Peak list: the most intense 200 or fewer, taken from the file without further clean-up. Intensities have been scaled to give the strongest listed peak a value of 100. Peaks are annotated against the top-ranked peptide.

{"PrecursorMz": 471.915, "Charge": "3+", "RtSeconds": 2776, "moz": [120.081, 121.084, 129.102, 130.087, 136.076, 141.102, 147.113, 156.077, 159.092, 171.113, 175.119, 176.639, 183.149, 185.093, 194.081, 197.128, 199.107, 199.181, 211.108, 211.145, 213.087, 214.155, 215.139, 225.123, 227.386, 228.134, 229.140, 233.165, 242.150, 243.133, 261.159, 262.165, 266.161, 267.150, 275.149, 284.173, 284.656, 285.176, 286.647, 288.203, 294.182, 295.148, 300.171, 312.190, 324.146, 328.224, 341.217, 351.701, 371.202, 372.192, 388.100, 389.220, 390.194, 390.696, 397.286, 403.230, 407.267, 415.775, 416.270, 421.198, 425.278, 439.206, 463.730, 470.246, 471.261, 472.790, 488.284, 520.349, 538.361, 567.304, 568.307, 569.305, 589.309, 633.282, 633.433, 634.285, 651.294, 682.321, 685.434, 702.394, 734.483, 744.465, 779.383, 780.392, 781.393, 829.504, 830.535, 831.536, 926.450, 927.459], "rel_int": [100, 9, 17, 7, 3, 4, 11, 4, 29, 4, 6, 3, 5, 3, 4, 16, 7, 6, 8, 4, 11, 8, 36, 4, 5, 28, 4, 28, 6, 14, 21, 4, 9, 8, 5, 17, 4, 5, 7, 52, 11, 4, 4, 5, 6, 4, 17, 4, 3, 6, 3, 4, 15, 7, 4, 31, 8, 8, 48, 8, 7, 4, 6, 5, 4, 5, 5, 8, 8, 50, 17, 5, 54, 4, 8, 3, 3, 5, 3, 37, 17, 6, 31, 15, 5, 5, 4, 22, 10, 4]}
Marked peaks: y1 +K = 147.113, y2 +H = 284.173, y3 +W = 470.246, y4 +P = 567.304, y5 +D = 682.321, y6 +P = 779.383, y6++ = 390.194, y7 +F = 926.450, y7++ = 463.730, b2 +VQ = 228.134, b3 +L = 341.217, b4 +F = 488.284, y1-H2O = 129.102, y1-NH3 = 130.087, y2-H2O = 266.161, y2-NH3 = 267.150, b2-NH3 = 211.108, int(QLF) = 389.220, int(PWH) = 421.198, imm F = 120.081, imm W = 159.092, imm F iso1 = 121.084, b2 iso1 = 229.140, y2 iso1 = 285.176, y6++ iso1 = 390.696, y4 iso1 = 568.307, y4 iso2 = 569.305, y6 iso1 = 780.392, y6 iso2 = 781.393, y7 iso1 = 927.459
Proposed peptides:
* VQLFFPDPWHK | 99%
Modifications: none; Calculated monoisotopic mass: 1412.7241 Da; Intensity explained: 43%; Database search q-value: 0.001; Species: Escherichia coli; Observed mass: 1412.723 Da; Termini: one end was not made by the enzyme; Order taken from the database: V1-Q2

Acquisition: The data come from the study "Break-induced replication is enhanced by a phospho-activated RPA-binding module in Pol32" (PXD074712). The study covers Escherichia coli and Saccharomyces cerevisiae. Experimental condition: material: recombinant Trx-Pol32 RBM (aa 248-264) fusion protein expressed in E. coli; treatment: in vitro kinase reaction with TAP-tagged Cdc5. The enzyme used for digestion was trypsin. The fragmentation method was HCD, and the measurements were made on Orbitrap Exploris 480.